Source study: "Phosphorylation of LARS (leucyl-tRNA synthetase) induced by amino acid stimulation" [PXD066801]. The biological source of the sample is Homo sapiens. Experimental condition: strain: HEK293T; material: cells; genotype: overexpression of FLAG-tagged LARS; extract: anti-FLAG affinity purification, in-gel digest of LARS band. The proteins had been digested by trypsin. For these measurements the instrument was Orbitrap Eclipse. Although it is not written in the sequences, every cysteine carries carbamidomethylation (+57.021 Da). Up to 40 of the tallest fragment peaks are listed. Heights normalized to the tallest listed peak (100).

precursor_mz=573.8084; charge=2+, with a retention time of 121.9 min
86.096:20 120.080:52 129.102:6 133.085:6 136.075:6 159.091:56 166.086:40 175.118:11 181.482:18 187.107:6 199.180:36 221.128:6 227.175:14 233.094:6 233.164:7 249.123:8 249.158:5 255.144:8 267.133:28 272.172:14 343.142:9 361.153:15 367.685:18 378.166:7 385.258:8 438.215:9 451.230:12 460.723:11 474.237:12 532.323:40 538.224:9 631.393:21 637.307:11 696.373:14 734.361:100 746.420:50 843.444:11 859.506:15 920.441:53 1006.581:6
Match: LIWPWFER (98%)
Modified residues: none
Monoisotopic mass: 1145.6022 Da
Precursor mass error: +0.0 ppm
Explained intensity: 53%
Bonds covered: 6 of 7
Peptide ends: one end was not made by the enzyme
Stretches of unproven order: none
Ion assignments:
| m/z | ion |
|---|---|
| 175.12 | y1 |
| 451.23 | y3 |
| 637.31 | y4 |
| 734.36 | y5 |
| 367.69 | y5^2+ |
| 920.44 | y6 |
| 460.72 | y6^2+ |
| 227.18 | b2 |
| 843.44 | b6 |
| 199.18 | a2 |
| 385.26 | a3 |
| 86.10 | immonium L/I |
| 120.08 | immonium F |
| 159.09 | immonium W |